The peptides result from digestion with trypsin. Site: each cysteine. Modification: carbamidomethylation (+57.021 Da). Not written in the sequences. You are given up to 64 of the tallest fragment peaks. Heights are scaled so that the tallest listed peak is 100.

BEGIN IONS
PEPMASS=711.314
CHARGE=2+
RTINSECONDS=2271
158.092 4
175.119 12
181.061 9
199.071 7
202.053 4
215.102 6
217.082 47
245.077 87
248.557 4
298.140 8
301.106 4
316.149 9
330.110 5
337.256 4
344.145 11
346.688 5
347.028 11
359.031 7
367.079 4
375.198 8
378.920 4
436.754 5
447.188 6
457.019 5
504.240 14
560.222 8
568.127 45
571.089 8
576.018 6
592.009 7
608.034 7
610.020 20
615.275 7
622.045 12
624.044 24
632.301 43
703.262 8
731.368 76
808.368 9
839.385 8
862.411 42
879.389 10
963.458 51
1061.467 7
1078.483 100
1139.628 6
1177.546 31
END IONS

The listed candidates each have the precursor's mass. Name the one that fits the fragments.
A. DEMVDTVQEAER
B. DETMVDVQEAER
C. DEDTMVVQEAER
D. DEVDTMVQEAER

Selected: D, DEVDTMVQEAER.

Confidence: 99%
Fragment matches:
175.119 → y1 +R
375.198 → y3 +AE
504.240 → y4 +E
632.301 → y5 +Q
731.368 → y6 +V
862.411 → y7 +M
963.458 → y8 +T
1078.483 → y9 +D
1177.546 → y10 +V
245.077 → b2 +DE
344.145 → b3 +V
560.222 → b5 +DT
158.092 → y1-NH3
615.275 → y5-NH3
1061.467 → y9-NH3
217.082 → a2
316.149 → a3
215.102 → internal-VD
447.188 → internal-VDTM